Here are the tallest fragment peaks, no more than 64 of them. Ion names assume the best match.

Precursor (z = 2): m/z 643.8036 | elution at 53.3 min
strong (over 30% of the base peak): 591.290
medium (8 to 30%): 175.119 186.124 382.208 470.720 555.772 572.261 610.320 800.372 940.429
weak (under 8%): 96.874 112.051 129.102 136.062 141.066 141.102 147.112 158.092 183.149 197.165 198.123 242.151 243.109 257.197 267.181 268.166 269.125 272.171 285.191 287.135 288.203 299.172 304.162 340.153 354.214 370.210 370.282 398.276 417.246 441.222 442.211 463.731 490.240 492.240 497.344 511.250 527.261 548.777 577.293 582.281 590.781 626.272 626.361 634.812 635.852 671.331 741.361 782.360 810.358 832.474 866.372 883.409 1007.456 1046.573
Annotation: 175.12 = y1 | 304.16 = y2 | 441.22 = y3 | 572.26 = y4 | 671.33 = y5 | 800.37 = y6 | 242.15 = b3 | 299.17 = b4 | 158.09 = y1-NH3 | 287.14 = y2-NH3 | 782.36 = y6-H2O
Matches:
1) AGLGM(+57.02)EVMHER [45%]
2) (+57.02)-AGLGMEVMHER [25%]
Measured neutral mass: 1285.593 Da

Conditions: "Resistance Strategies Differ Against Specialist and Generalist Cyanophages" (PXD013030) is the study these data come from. Digestion was done with trypsin. Tandem mass spectra were obtained on Q Exactive by means of HCD fragmentation.